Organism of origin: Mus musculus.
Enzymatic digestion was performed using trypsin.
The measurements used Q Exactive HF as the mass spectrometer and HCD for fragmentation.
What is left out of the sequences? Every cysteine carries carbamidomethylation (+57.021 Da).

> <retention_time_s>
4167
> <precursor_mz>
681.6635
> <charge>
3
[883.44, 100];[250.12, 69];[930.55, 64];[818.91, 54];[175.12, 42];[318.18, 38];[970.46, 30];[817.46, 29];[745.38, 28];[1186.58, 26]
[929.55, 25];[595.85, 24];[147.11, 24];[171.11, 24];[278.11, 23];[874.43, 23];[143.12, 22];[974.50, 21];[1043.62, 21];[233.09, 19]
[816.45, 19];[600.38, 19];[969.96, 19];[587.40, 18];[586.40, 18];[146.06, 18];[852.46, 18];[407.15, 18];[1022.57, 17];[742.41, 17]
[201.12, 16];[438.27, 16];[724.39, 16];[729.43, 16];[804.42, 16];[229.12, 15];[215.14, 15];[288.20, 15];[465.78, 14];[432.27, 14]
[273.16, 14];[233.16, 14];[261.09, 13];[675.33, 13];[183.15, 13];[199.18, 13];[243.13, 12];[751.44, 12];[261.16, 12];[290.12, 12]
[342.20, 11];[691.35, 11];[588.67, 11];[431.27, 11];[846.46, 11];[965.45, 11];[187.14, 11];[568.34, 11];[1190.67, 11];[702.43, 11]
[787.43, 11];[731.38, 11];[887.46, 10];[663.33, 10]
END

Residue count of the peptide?
The peptide has 16 residues.

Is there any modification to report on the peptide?
None.

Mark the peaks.
175.12: y1 +R; 288.20: y2 +I; 600.38: y5 +AQL; 729.43: y6 +E; 1186.58: y10; 745.38: y12^2+ +FR; 818.91: y13^2+ +F; 883.44: y14^2+ +E; 278.11: b2 +NY; 407.15: b3 +E; 663.33: y11-NH3^2+; 874.43: y14-H2O^2+; 261.09: b2-NH3; 250.12: a2

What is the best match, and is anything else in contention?
NYEFFRPDNMEAQLIR, 0.99
Probably co-isolated: GLFIIDDKGILR/2 at m/z 680.40, with 171.11: b2; 318.18: b3; 431.27: b4; 586.40: y5; 816.45: y7